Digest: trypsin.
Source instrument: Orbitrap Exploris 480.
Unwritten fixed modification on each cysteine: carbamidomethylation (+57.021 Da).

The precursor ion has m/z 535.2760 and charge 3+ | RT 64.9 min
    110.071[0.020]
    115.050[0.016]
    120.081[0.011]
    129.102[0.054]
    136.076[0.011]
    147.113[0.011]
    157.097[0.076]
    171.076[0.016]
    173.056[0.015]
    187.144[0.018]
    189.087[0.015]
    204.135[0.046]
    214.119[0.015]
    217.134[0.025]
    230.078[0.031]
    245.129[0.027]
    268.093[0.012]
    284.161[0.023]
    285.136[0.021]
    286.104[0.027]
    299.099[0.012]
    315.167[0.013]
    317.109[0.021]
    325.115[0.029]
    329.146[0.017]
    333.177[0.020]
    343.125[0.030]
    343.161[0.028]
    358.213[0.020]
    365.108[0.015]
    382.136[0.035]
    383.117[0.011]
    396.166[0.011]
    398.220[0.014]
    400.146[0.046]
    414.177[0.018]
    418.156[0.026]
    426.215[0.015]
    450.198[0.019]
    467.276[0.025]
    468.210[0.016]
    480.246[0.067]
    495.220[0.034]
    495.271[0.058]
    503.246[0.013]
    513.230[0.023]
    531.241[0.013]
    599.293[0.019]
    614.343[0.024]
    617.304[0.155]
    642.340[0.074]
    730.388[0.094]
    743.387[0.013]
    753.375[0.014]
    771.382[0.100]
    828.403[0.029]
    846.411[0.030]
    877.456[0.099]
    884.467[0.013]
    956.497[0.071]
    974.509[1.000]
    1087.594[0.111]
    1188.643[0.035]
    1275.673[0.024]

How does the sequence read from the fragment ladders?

Neutral mass 1602.806 Da (precursor m/z 535.2760, 3+).

y-ion ladder, read starting at the C-terminus, from H2O plus a proton (19.018):
y1 147.113: +128.095 = K
y2 204.135: +57.022 = G
y3 333.177: +129.042 = E
y4 480.246: +147.069 = F
y5 617.304: +137.058 = H
y6 730.388: +113.084 = L/I
y7 877.456: +147.068 = F
y8 974.509: +97.053 = P
y9 1087.594: +113.085 = L/I
y10 1188.643: +101.049 = T
y11 1275.673: +87.030 = S
Subtract the last y ion from the whole peptide (MH+): 328.14 = a gap, not read here

Reading from the N-terminal end, the b series starts at a proton (1.007):
b(n) 157.097: +156.090 = perhaps R, or G + V (order unknown)
b(n) 214.119: +57.022 = G
b(n) 329.146: +115.027 = D

Result: [156.090]GDSTLPFLHFEGK, incomplete where a mass is shown. Any L could be I.

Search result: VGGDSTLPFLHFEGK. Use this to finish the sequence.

Gap 156.090 -> VG (156.090)
The peptide's calculated mass is 1602.804 Da.

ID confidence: confident
Identified fragments:
* 110.071 = immonium H
* 115.050 = internal GG
* 120.081 = immonium F
* 129.102 = a2
* 147.113 = y1
* 157.097 = b2
* 171.076 = internal ST-H2O
* 173.056 = internal GD
* 189.087 = internal ST
* 204.135 = y2
* 214.119 = b3
* 217.134 = internal PF-CO
* 230.078 = internal GGD
* 245.129 = internal PF
* 285.136 = internal HF
* 315.167 = y3-H2O
* 317.109 = internal GGDS
* 329.146 = b4
* 333.177 = y3
* 358.213 = internal LPF
* 396.166 = internal HFE-H2O
* 398.220 = internal FLH
* 414.177 = internal HFE
* 480.246 = y4
* 495.271 = internal PFLH
* 599.293 = y5-H2O
* 617.304 = y5
* 642.340 = internal PFLHF
* 730.388 = y6
* 771.382 = internal PFLHFE
* 877.456 = y7
* 956.497 = y8-H2O
* 974.509 = y8
* 1087.594 = y9
* 1188.643 = y10
* 1275.673 = y11